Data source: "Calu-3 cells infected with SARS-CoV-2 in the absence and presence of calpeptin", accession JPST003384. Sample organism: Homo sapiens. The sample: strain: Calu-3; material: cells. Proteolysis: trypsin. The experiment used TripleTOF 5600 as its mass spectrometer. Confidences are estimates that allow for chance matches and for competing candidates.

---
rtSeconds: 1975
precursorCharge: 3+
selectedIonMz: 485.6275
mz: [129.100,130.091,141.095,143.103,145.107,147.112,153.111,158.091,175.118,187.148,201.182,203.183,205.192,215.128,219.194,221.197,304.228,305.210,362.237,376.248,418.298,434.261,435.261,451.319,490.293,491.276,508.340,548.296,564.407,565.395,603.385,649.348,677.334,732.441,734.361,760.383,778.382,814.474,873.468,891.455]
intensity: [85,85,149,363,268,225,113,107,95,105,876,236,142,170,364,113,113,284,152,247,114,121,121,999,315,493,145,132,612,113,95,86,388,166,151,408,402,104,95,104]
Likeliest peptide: [iTRAQ8plex]-ADGETILK[iTRAQ8plex]
Confidence in the match: 0.99
Share of listed intensity explained: 44%
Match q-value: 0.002
Protein: Spermine synthase (SMS, P52788)
Organism: Homo sapiens
Neutral mass: 1453.861 Da
Peak identities:
305.210 → tag ion
376.248 → b(1)
451.319 → y(1)
491.276 → b(2)
548.296 → b(3)
564.407 → y(2)
677.334 → b(4)
760.383 → b(5)-H2O
778.382 → b(5)
873.468 → b(6)-H2O
891.455 → b(6)